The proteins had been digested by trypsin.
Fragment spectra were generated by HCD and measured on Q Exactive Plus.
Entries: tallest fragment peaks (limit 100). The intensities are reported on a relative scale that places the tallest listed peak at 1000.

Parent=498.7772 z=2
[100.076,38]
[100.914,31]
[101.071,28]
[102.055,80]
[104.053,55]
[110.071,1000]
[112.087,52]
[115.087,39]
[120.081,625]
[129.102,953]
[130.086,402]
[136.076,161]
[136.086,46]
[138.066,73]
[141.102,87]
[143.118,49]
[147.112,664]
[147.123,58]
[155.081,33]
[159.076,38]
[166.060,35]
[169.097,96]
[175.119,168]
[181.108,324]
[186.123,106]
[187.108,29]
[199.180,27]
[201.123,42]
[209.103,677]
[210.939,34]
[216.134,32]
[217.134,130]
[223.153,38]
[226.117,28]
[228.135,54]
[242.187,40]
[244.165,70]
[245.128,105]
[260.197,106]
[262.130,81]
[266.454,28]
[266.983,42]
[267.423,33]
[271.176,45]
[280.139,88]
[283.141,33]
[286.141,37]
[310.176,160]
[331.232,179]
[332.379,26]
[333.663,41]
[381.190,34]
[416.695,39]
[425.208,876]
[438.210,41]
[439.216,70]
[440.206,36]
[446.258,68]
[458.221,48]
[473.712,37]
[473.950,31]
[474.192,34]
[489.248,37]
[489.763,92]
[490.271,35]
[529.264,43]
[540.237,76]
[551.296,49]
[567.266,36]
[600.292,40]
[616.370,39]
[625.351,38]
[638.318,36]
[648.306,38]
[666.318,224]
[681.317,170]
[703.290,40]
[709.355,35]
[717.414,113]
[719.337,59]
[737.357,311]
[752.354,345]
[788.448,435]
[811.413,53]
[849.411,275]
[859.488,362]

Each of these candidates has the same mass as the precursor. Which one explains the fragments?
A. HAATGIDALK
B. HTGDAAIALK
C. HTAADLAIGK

Candidate A. Matched fragment ions of the b and y series: 16 for A, 7 for B and 4 for C.

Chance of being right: 99%
Peak assignments:
  110.07 immonium H
  129.10 y1-H2O
  130.09 y1-NH3
  147.11 y1
  159.08 int. TG
  181.11 a2
  209.10 b2
  242.19 y2-H2O
  260.20 y2
  262.13 b3-H2O
  280.14 b3
  286.14 int. GID
  331.23 y3
  333.66 b7++
  381.19 b4
  438.21 b5
  446.26 y4
  489.76 precursor-H2O++
  490.27 precursor-NH3++
  551.30 b6
  616.37 y6
  648.31 b7-H2O
  666.32 b7
  717.41 y7
  719.34 b8-H2O
  737.36 b8
  788.45 y8
  859.49 y9